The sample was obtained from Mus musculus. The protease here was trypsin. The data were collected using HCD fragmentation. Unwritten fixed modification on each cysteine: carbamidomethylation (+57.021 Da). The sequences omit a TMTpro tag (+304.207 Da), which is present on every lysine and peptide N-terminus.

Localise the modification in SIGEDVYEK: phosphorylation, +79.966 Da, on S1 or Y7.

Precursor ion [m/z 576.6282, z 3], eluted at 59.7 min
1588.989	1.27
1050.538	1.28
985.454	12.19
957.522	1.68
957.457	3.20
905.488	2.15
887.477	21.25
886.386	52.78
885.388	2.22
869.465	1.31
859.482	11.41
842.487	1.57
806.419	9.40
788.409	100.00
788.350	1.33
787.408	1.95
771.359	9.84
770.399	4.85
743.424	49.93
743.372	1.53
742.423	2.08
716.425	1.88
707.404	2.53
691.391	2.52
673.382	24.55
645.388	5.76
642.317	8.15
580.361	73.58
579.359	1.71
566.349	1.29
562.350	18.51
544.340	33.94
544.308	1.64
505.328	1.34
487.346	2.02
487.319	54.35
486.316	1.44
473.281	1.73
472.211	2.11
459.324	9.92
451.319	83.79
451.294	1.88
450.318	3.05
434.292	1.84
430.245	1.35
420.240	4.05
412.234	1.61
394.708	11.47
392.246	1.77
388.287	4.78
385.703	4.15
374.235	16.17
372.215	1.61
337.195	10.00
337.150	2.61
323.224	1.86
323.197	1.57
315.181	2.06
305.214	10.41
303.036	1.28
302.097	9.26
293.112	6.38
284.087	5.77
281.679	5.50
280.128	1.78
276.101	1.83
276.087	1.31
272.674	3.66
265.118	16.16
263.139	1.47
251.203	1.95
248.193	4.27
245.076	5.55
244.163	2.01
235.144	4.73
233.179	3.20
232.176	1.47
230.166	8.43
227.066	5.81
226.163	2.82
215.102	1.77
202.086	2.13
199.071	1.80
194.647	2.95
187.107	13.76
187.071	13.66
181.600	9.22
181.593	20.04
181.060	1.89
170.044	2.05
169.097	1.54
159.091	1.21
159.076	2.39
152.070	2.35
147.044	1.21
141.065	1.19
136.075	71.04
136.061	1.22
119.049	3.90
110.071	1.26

The site of modification is S1; the peptide is S(ph)IGEDVYEK. There is a fit between y3 at 743.424, b5 at 886.386 and b6 at 985.454 and S1, and none between y3 at 743.424, b5 at 886.386 and b6 at 985.454 and Y7.

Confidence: near certain
Fragment matches: 136.075 (Imm-Y) | 159.076 (internal GE-CO) | 187.071 (internal GE) | 187.107 (internal DV-CO) | 215.102 (internal DV) | 226.163 (y1^2+) | 227.066 (internal ED-H2O) | 235.144 (internal VY-CO) | 245.076 (internal ED) | 263.139 (internal VY) | 265.118 (internal YE-CO) | 281.679 (y2-H2O^2+) | 284.087 (internal GED-H2O) | 293.112 (internal YE) | 302.097 (internal GED) | 305.214 (whole tag) | 372.215 (y3^2+) | 434.292 (y1-NH3) | 451.319 (y1) | 472.211 (b1) | 487.319 (b2-H3PO4) | 544.340 (b3-H3PO4) | 562.350 (y2-H2O) | 580.361 (y2) | 642.317 (b3) | 673.382 (b4-H3PO4) | 743.424 (y3) | 771.359 (b4) | 788.409 (b5-H3PO4) | 842.487 (y4) | 886.386 (b5) | 887.477 (b6-H3PO4) | 957.457 (a6) | 957.522 (y5) | 985.454 (b6) | 1050.538 (b7-H3PO4)